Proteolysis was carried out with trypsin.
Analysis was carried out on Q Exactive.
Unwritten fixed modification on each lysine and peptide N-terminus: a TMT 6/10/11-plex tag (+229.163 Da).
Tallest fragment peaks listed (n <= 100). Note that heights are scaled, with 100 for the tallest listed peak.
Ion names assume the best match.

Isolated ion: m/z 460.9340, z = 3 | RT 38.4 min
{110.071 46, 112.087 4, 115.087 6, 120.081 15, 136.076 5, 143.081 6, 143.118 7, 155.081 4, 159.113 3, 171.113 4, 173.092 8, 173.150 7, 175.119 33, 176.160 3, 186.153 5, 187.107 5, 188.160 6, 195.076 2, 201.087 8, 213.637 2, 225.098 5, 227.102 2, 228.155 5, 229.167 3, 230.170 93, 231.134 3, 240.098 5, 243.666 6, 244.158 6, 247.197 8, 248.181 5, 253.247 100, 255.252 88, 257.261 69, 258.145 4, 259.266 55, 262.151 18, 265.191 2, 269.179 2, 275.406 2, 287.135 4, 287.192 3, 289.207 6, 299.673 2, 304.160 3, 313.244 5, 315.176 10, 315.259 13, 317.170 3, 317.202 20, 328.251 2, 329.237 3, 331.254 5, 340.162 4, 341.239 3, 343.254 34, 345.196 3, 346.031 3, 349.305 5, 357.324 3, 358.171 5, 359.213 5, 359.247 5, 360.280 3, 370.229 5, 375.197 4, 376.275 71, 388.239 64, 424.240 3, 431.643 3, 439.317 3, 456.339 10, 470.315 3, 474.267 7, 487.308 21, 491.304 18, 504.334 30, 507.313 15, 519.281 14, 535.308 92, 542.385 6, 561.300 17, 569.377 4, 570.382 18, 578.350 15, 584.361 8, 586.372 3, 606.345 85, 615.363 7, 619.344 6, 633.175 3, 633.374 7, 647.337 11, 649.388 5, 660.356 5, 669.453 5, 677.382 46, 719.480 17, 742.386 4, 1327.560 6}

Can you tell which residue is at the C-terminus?
That is lysine (K).

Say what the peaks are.
  230.170 whole tag
  535.308 b(3)+
  606.345 b(4)+
  376.275 y(1)+
  388.239 b(2)+
  677.382 b(5)+
  504.334 y(2)+
  487.308 y(2)-NH3+
  317.202 b(1)+
  578.350 a(4)+
  507.313 a(3)+
  120.081 imm(F)
  615.363 y(3)-H2O+
  633.374 y(3)+
  289.207 a(1)+
  244.158 y(2)-NH3++
  370.229 b(2)-H2O+
  649.388 a(5)+
  359.247 y(1)-NH3+

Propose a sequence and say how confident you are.
SAFAAAEQK
ID confidence: 0.99
Could also be: none close